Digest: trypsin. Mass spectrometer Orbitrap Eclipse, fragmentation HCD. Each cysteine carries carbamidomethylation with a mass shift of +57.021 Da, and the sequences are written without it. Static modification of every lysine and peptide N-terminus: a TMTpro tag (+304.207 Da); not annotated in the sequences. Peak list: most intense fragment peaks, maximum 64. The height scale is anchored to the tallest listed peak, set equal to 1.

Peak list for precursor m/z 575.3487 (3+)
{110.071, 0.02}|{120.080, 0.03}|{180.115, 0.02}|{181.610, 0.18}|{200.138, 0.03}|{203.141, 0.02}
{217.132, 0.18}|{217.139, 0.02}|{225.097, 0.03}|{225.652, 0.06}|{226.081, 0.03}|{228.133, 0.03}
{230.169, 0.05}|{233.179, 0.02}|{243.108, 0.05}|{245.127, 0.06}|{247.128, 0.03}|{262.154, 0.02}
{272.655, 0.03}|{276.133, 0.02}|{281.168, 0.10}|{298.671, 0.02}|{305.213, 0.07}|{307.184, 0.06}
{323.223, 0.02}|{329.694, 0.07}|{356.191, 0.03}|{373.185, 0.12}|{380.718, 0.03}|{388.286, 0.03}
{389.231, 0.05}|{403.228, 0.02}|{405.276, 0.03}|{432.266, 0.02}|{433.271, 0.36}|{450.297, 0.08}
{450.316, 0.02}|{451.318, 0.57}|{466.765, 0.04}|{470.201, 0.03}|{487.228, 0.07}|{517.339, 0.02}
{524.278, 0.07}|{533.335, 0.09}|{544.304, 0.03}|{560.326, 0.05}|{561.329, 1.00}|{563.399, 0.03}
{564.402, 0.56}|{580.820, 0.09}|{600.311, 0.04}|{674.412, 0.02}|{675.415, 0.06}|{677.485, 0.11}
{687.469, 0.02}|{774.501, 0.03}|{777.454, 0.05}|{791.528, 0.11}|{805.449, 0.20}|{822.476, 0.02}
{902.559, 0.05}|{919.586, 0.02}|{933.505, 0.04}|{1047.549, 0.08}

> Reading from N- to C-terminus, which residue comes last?
It is lysine (K).

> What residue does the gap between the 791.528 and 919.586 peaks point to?
It works out to 128.058, which fits glutamine (Q) (residue mass 128.059).

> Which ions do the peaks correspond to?
451.318 = y1 | 564.402 = y2 | 677.485 = y3 | 791.528 = y4 | 919.586 = y5 | 433.271 = b1 | 561.329 = b2 | 805.449 = b4 | 933.505 = b5 | 1047.549 = b6 | 774.501 = y4-17 | 902.559 = y5-17 | 544.304 = b2-17 | 405.276 = a1 | 533.335 = a2 | 777.454 = a4 | 200.138 = int(NL-28) | 217.132 = int(PF-28) | 228.133 = int(NL) | 243.108 = int(QN) | 245.127 = int(PF) | 276.133 = int(FQ) | 356.191 = int(QNL) | 373.185 = int(QPF) | 487.228 = int(PFQN) | 600.311 = int(PFQNL) | 120.080 = imm(F) | 305.213 = cleaved tag

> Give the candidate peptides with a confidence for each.
QQPFQNLLK
Match confidence: very strong, 99%

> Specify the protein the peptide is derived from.
Regulator of nonsense transcripts 2 (UPF2, Q9HAU5), residues 349 to 357.

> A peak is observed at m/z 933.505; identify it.
The m/z 933.505 peak is b5, meaning the first 5 residues (QQPFQ), charge 1+.